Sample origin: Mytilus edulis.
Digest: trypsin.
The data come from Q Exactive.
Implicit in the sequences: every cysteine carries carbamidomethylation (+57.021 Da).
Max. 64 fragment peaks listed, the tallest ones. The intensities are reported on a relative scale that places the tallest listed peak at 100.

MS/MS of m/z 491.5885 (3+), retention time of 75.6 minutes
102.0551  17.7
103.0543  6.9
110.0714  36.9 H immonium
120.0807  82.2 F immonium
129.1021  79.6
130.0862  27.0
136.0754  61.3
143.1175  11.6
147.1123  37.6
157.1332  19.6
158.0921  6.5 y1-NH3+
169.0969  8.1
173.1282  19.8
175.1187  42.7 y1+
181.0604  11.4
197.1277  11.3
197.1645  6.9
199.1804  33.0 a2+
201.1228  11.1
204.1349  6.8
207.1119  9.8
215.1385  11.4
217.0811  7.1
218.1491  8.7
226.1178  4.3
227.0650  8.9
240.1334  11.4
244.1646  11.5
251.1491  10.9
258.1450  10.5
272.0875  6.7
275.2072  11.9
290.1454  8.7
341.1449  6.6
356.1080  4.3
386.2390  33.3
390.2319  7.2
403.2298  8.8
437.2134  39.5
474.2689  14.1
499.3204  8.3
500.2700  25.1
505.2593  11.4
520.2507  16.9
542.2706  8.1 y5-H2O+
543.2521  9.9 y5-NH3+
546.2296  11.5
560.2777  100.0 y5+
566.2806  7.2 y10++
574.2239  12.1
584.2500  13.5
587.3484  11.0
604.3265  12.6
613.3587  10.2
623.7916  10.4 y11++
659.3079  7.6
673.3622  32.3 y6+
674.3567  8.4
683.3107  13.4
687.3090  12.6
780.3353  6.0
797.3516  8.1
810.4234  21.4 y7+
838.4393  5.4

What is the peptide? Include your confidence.
1. ILDSSFHLPSSNR - 99%

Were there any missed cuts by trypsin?
No missed sites.

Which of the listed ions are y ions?
y1, y5, y6, y7, y10 and y11.